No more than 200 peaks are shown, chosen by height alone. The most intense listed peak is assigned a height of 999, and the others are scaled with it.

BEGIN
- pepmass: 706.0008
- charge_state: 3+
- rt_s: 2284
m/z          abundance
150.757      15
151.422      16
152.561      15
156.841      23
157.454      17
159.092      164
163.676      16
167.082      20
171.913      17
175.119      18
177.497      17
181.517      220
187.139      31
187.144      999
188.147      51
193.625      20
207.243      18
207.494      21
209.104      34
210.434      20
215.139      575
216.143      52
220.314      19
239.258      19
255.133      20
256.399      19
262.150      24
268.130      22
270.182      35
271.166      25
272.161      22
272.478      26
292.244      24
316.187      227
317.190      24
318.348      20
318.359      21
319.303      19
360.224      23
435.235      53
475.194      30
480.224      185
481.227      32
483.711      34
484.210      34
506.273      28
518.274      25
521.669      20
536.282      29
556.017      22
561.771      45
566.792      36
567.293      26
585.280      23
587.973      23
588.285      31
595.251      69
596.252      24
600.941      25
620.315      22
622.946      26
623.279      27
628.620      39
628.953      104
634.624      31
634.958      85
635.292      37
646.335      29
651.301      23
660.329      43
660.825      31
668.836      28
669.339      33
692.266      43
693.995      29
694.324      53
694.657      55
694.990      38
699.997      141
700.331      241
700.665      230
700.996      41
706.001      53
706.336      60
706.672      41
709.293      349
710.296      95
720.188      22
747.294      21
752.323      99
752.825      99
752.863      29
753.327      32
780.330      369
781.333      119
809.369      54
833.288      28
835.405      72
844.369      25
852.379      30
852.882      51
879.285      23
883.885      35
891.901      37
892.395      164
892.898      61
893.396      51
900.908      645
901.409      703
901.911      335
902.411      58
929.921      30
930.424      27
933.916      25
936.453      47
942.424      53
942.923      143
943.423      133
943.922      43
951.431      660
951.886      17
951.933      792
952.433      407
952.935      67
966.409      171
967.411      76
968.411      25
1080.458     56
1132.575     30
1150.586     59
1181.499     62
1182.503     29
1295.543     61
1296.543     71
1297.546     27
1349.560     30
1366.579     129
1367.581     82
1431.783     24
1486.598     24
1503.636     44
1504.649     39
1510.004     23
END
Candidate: TLTPSLHANTNWANDSMSR (almost certain)
Calculated mass: 2114.9804 Da; Precursor error: +0.1 ppm; Intensity explained: 83%; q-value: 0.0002; Protein match: Flagellar associated protein (CHLRE_07g326900v5, A8IHM6); Position in protein: 80-98; Organism: Chlamydomonas reinhardtii; Observed mass: 2114.981 Da; Order not shown by the fragments: T1-L2, S5-L6, S16-M17
Assigned peaks: [(187.144, "a2"), (951.933, "y17++ isotope"), (901.409, "y16++ isotope"), (951.431, "y17++"), (900.908, "y16++"), (215.139, "b2"), (952.433, "y17++ 2nd isotope"), (780.330, "y7"), (709.293, "y6"), (901.911, "y16++ 2nd isotope"), (700.331, "p-NH3+++"), (700.665, "p-NH3+++ isotope"), (316.187, "b3"), (480.224, "y4"), (966.409, "y8"), (892.395, "y16-NH3++"), (159.092, "Imm-W"), (942.923, "y17-NH3++"), (699.997, "p-H2O+++"), (943.423, "y17-NH3++ isotope"), (1366.579, "y12"), (781.333, "y7 isotope"), (752.323, "y13++"), (752.825, "y13++ isotope"), (710.296, "y6 isotope"), (1367.581, "y12 isotope"), (967.411, "y8 isotope"), (1296.543, "y11 isotope"), (595.251, "y5"), (952.935, "y17++ 3rd isotope"), (1181.499, "y10"), (892.898, "y16-NH3++ isotope"), (1295.543, "y11"), (706.336, "p+++ isotope"), (1150.586, "b11"), (902.411, "y16++ 3rd isotope"), (1080.458, "y9"), (942.424, "y17-H2O++"), (435.235, "int PSLH"), (706.001, "p+++"), (216.143, "b2 isotope"), (188.147, "a2 isotope"), (852.882, "y15++ isotope"), (893.396, "y16-NH3++ 2nd isotope"), (1503.636, "y13"), (943.922, "y17-NH3++ 2nd isotope"), (660.329, "b12-NH3++"), (692.266, "y6-NH3"), (706.672, "p+++ 2nd isotope"), (700.996, "p-NH3+++ 2nd isotope"), (1504.649, "y13 isotope"), (891.901, "y16-H2O++"), (566.792, "b11-H2O++"), (484.210, "y8++ isotope"), (209.104, "int HA"), (483.711, "y8++"), (669.339, "b12++ isotope"), (481.227, "y4 isotope"), (753.327, "y13++ 2nd isotope"), (634.624, "y17+++"), (660.825, "b12-NH3++ isotope"), (852.379, "y15++"), (1349.560, "y12-NH3"), (475.194, "y8-NH3++"), (1132.575, "b11-H2O"), (1182.503, "y10 isotope"), (752.863, "b14-NH3++"), (668.836, "b12++"), (506.273, "int PSLHA"), (1297.546, "y11 2nd isotope"), (567.293, "b11-H2O++ isotope"), (600.941, "y16+++"), (968.411, "y8 2nd isotope"), (317.190, "b3 isotope"), (596.252, "y5 isotope"), (262.150, "y2"), (620.315, "int PSLHAN"), (175.119, "y1")]

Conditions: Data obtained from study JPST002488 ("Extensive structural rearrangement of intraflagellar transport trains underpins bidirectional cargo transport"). Derived from Chlamydomonas reinhardtii. For digestion, trypsin was used. These spectra were measured on Orbitrap Eclipse.